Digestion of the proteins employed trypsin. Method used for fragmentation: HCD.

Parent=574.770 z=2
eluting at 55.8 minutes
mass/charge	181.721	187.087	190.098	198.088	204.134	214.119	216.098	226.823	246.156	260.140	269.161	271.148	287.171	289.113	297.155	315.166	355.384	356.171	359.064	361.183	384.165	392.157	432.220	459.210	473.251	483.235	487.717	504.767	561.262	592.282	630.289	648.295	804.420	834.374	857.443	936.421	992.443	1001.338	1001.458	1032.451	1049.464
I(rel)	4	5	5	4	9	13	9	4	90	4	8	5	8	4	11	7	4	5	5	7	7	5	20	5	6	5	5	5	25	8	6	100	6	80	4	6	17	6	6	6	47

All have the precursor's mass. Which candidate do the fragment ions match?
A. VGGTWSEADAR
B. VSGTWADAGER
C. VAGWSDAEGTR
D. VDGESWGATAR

VGGTWSEADAR (A). The counts of b and y ions that match are 10 for A, 3 for B, 2 for C and 2 for D.

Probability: 99%
Labelled peaks:
y2: 246.156
y3: 361.183
y4: 432.220
y5: 561.262
y6: 648.295
y7: 834.374
y9: 992.443
y10: 1049.464
b3: 214.119
b4: 315.166
y6-18: 630.289
y8-18^2: 459.210
y9-18^2: 487.717
b4-18: 297.155
b5-18: 483.235
a4: 287.171
GGT-18 internal: 198.088
GGT internal: 216.098